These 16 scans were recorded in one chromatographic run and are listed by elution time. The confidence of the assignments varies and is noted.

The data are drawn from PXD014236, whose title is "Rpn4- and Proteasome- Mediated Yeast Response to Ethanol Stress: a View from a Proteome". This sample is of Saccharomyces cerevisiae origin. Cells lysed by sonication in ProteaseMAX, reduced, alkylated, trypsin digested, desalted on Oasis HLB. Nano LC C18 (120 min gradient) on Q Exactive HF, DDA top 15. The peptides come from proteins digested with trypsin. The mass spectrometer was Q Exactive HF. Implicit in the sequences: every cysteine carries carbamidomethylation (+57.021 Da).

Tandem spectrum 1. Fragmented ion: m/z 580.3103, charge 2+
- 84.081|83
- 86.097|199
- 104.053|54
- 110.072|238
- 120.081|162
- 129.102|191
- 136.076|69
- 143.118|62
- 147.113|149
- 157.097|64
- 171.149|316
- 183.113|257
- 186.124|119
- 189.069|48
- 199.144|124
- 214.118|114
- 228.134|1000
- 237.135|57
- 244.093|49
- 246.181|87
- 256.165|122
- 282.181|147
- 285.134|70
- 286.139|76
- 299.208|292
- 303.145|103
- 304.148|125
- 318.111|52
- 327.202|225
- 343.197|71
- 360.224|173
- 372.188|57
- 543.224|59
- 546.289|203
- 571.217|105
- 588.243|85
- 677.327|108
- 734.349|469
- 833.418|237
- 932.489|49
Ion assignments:
147.113	y1
246.181	y2
360.224	y3
546.289	y5
677.327	y6
734.349	y7
833.418	y8
932.489	y9
228.134	b3
327.202	b4
129.102	y1-H2O
343.197	y3-NH3
299.208	a4
157.097	int(GV)
171.149	int(VV-CO)
186.124	int(NV-CO)
189.069	int(GM)
199.144	int(VV)
214.118	int(NV)
244.093	int(EN)
256.165	int(GVV)
318.111	int(MGE)
84.081	imm. K-NH3
104.053	imm. M
Peptide: AGVVVGMGENVK (confidence 0.99)
Cleavages seen: 8 of 11

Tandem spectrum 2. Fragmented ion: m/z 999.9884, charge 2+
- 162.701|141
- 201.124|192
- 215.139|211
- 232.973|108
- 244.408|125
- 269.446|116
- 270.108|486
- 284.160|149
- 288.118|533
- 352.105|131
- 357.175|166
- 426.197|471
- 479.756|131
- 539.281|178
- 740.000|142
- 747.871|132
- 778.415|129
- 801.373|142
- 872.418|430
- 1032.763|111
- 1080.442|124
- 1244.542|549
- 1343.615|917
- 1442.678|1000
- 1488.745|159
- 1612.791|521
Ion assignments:
872.418	y8
1244.542	y11
1343.615	y12
1442.678	y13
1612.791	y15
288.118	b3
747.871	b15^2
270.108	b3-H2O
426.197	b5-H2O
539.281	b6-H2O
201.124	int(TV)
357.175	int(VEQ)
Peptide: ADTVGIVVEQDRPGGENDK (confidence 0.90)
Cleavages seen: 7 of 18 | Protein: 3-hydroxyanthranilate 3,4-dioxygenase (BNA1, P47096) | Organism: Saccharomyces cerevisiae

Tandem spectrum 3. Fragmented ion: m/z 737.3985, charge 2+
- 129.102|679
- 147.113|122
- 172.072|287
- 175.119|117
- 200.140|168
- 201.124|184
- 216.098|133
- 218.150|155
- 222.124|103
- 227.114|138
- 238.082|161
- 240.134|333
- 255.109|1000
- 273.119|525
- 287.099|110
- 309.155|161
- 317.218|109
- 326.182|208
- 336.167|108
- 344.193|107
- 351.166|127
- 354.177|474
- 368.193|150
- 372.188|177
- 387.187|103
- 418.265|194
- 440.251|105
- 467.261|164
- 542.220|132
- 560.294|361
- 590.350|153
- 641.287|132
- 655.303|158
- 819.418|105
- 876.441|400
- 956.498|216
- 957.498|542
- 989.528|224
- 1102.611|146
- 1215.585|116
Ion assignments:
147.113	y1
218.150	y2
317.218	y3
418.265	y4
590.350	y6
819.418	y9
876.441	y10
989.528	y11
1102.611	y12
172.072	b2
273.119	b3
372.188	b4
129.102	y1-H2O
200.140	y2-H2O
201.124	y2-NH3
255.109	b3-H2O
354.177	b4-H2O
467.261	b5-H2O
344.193	a4
216.098	int(NT)
287.099	int(GGGD)
Peptide: GNTVIIGGGDTATVAK (confidence 0.99)
Cleavages seen: 11 of 15 | Protein: Phosphoglycerate kinase (PGK1, P00560) | Organism: Saccharomyces cerevisiae

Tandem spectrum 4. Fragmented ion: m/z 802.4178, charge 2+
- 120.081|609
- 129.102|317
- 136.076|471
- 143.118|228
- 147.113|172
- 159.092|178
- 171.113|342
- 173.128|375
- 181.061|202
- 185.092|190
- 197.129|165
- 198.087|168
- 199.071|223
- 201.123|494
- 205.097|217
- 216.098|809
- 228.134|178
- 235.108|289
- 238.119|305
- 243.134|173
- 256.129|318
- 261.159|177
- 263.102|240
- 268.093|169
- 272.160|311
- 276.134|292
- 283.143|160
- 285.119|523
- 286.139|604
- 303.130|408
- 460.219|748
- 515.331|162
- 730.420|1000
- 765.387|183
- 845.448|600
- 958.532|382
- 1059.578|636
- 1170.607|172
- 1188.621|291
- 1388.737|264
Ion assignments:
515.331	y4
730.420	y6
845.448	y7
958.532	y8
1059.578	y9
1188.621	y10
1388.737	y12
216.098	b2
303.130	b3
1170.607	y10-H2O
198.087	b2-H2O
199.071	b2-NH3
285.119	b3-H2O
173.128	int(SL-CO)
201.123	int(SL)
228.134	int(LN)
243.134	int(LE)
Peptide: SQSLETLDSQLNLR (confidence 0.99)
Cleavages seen: 8 of 13 | Protein: Glutamate--tRNA ligase, cytoplasmic (GUS1, P46655) | Organism: Saccharomyces cerevisiae

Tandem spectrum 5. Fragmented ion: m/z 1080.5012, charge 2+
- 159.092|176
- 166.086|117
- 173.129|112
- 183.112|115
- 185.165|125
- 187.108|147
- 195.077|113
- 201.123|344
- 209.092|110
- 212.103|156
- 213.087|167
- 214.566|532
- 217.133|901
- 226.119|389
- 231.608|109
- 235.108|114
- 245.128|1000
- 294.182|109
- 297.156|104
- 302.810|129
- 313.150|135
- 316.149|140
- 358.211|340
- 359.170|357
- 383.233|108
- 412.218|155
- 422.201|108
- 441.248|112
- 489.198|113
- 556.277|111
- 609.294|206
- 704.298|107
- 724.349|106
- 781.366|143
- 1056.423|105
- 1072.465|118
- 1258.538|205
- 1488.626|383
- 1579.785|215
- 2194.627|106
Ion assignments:
166.086	y1
294.182	y2
609.294	y6
1072.465	y10
1258.538	y12
1488.626	y14
201.123	b2
412.218	b4
183.112	b2-H2O
297.156	b3-H2O
173.129	a2
313.150	int(TNP)
358.211	int(PFL)
359.170	int(NPF)
Peptide: VTNPFLTEGEGEYNGGSNKF (confidence 0.90)
Cleavages seen: 8 of 19 | Protein: NADPH dehydrogenase 2 (OYE2, Q03558) | Organism: Saccharomyces cerevisiae

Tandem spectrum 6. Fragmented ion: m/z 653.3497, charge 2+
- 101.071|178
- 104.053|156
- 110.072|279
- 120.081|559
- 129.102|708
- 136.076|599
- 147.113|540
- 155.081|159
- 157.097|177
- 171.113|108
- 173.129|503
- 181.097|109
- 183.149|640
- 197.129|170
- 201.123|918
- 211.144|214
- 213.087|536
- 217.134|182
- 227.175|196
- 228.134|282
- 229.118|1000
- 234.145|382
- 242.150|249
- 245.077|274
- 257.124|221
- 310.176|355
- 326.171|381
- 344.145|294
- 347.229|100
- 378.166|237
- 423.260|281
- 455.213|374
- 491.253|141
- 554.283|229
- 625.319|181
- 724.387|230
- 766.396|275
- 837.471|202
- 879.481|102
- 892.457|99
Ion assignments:
147.113	y1
310.176	y2
423.260	y3
766.396	y6
879.481	y7
229.118	b2
129.102	y1-H2O
201.123	a2
326.171	int(PID)
344.145	int(DEV)
455.213	int(PIDE)
554.283	int(PIDEV)
136.076	imm. Y
Peptide: LDTPIDEVLYK (confidence 0.99)
Cleavages seen: 6 of 10 | Protein: Rab GDP-dissociation inhibitor (GDI1, P39958) | Organism: Saccharomyces cerevisiae

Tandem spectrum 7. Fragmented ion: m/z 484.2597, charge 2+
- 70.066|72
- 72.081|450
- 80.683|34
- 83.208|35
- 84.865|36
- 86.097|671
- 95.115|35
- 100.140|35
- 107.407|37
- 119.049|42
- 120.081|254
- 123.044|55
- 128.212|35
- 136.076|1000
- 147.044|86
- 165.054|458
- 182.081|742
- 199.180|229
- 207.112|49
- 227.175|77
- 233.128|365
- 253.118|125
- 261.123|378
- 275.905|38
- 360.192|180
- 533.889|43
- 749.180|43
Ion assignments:
182.081	y1
253.118	y2
227.175	b2
199.180	a2
233.128	int(PY-CO)
261.123	int(PY)
360.192	int(PYV)
70.066	imm. P
72.081	imm. V
86.097	imm. L/I
136.076	imm. Y
Peptide: LIEPYVAY (confidence 0.30); anything else (confidence 0.70)

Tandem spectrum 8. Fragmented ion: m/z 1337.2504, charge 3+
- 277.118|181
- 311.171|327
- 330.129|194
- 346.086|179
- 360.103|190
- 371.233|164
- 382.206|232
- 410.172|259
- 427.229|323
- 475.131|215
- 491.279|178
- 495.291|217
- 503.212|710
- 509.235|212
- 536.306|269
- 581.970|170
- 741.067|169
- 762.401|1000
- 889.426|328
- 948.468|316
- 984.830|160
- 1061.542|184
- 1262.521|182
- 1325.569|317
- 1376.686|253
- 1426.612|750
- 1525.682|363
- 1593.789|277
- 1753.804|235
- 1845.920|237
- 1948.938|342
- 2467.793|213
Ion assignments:
536.306	y4
762.401	y6
948.468	y8
1061.542	y9
1376.686	y12
330.129	b3
371.233	y3-H2O
346.086	int(DDD)
360.103	int(DDE)
475.131	int(DDDE)
503.212	int(EPEF)
Peptide: VDDDEDEDNSDKKPCQVANDDIDDLSLGEPEFEIK as its M+1 isotope (confidence 0.60); anything else (confidence 0.40)

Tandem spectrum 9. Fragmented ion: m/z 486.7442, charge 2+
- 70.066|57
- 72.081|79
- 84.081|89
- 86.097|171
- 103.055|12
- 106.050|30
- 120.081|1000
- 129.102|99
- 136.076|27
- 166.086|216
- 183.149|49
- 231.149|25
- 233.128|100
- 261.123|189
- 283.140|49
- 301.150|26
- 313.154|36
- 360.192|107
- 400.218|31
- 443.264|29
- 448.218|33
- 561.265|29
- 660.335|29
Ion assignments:
166.086	y1
313.154	y2
301.150	b3
561.265	b5
660.335	b6
283.140	b3-H2O
233.128	int(PY-CO)
261.123	int(PY)
360.192	int(PYV)
70.066	imm. P
72.081	imm. V
84.081	imm. K-NH3
120.081	imm. F
136.076	imm. Y
Peptide: DGKPYVFF (confidence 0.98)
Cleavages seen: 4 of 7 | Protein: Glutamate--tRNA ligase, cytoplasmic (GUS1, P46655) | Organism: Saccharomyces cerevisiae

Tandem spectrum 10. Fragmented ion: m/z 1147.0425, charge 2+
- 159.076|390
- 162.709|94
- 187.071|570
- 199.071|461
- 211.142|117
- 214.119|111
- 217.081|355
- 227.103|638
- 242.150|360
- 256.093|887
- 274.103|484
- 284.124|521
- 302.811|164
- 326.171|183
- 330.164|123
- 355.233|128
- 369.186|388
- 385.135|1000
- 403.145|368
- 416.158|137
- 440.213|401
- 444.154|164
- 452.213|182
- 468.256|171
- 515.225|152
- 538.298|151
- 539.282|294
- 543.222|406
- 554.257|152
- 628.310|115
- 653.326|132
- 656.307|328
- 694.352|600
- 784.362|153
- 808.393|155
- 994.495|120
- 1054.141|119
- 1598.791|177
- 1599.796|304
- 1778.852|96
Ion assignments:
369.186	y3
468.256	y4
694.352	y6
808.393	y7
994.495	y9
187.071	b2
274.103	b3
403.145	b4
256.093	b3-H2O
385.135	b4-H2O
159.076	a2
199.071	int(SE-H2O)
211.142	int(IP)
214.119	int(VN)
217.081	int(SE)
227.103	int(PE)
242.150	int(LQ)
284.124	int(PEG)
326.171	int(PEV)
330.164	int(SEI)
440.213	int(VNPE)
444.154	int(PEGC)
539.282	int(PEVNV)
543.222	int(PEGCV)
656.307	int(PEGCVL)
Peptide: DASEIPEGCVLQSVNPEVNVH (confidence 0.90)
Cleavages seen: 8 of 20 | Protein: Valine--tRNA ligase, mitochondrial (VAS1, P07806) | Organism: Saccharomyces cerevisiae

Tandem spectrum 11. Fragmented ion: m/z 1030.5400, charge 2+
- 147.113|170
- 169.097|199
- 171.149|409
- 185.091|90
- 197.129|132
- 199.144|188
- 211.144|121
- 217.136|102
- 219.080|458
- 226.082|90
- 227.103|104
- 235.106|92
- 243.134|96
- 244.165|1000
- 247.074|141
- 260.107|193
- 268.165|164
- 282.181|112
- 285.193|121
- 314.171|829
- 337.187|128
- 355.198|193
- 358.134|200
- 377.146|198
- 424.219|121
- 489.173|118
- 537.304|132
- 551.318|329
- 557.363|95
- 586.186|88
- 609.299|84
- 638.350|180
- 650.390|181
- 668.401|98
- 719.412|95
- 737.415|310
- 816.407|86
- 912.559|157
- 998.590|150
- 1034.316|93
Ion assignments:
147.113	y1
244.165	y2
557.363	y5
998.590	y10
199.144	b2
314.171	b3
171.149	a2
268.165	int(PLG)
355.198	int(SPLG)
358.134	int(QND)
377.146	int(NDF)
489.173	int(DMQN)
Peptide: VVDMQNDFISPLGSLTVPK (confidence 0.75); anything else (confidence 0.25)

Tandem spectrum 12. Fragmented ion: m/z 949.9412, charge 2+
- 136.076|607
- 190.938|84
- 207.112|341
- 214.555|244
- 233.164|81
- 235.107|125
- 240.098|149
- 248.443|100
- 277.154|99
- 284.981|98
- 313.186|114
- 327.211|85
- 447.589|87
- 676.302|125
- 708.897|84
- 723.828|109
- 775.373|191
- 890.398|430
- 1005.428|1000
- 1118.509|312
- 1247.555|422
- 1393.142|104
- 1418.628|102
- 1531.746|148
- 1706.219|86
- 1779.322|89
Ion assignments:
676.302	b5
775.373	b6
890.398	b7
1005.428	b8
1118.509	b9
1247.555	b10
723.828	b12^2
207.112	int(YA-CO)
235.107	int(YA)
277.154	int(LY)
313.186	int(QAL)
136.076	imm. Y
Peptide: DREQFVDDLEQALYAS (confidence 0.90)
Cleavages seen: 7 of 15 | Protein: 6-phosphogluconate dehydrogenase, decarboxylating 1 (GND1, P38720) | Organism: Saccharomyces cerevisiae

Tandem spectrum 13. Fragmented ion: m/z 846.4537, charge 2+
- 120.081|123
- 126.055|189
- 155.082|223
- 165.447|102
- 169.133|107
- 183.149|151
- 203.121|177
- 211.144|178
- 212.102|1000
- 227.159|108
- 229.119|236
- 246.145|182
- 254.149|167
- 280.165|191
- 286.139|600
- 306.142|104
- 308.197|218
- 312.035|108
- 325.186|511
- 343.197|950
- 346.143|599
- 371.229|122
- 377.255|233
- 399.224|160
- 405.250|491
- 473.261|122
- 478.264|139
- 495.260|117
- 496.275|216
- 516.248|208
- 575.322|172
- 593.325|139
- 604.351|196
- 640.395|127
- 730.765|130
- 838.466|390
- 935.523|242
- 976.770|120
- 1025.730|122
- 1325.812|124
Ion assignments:
246.145	y2
343.197	y3
838.466	y8
935.523	y9
346.143	b3
516.248	b5
229.119	y2-NH3
325.186	y3-H2O
203.121	a2
286.139	int(DLG)
308.197	int(PPI)
399.224	int(DLGI)
405.250	int(PPPI)
496.275	int(PPIST)
593.325	int(PPPIST)
Peptide: MVDLGIQPPPISTPNL (confidence 0.90)
Cleavages seen: 6 of 15 | Protein: Cys-Gly metallodipeptidase DUG1 (DUG1, P43616) | Organism: Saccharomyces cerevisiae

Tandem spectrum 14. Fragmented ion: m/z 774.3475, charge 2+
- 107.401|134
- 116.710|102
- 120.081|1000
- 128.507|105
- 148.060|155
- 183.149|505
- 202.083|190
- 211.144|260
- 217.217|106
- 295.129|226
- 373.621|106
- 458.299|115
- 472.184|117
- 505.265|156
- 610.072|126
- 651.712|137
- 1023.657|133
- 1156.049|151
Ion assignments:
148.060	y1
295.129	y2
505.265	y4
202.083	b2
183.149	int(PL-CO)
211.144	int(PL)
120.081	imm. F
Peptide: SNYDTDVFTPLFE (confidence 0.90)
Cleavages seen: 4 of 12 | Protein: Alanine--tRNA ligase, mitochondrial (ALA1, P40825) | Organism: Saccharomyces cerevisiae

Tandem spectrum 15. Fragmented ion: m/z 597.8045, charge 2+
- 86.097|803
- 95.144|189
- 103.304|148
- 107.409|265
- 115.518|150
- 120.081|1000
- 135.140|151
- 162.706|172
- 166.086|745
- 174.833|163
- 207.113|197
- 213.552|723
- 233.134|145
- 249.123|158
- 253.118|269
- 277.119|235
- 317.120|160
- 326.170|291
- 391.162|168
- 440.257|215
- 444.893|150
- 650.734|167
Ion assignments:
166.086	y1
253.118	y2
277.119	b2
391.162	b3
249.123	a2
326.170	int(LPD)
86.097	imm. L/I
120.081	imm. F
Peptide: FENLPDLISF (confidence 0.65); anything else (confidence 0.35)

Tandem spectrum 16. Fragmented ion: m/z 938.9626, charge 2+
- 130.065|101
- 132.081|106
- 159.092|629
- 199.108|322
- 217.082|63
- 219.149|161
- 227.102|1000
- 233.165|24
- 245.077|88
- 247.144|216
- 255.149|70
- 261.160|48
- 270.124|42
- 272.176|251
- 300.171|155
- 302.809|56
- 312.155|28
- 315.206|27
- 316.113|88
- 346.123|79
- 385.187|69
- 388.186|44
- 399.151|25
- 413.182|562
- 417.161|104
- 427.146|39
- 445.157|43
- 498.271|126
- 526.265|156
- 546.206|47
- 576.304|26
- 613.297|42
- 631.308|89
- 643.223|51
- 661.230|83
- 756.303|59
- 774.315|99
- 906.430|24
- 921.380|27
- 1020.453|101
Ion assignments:
631.308	y5
247.144	b2
576.304	b5
1020.453	b9
613.297	y5-H2O
219.149	a2
316.113	int(DEA)
346.123	int(TDE)
413.182	int(PEW)
417.161	int(TDEA)
445.157	int(DEAE)
526.265	int(IPEW)
159.092	imm. W
Peptide: VFITDEAEDLIPEWLS (confidence 0.80); anything else (confidence 0.20)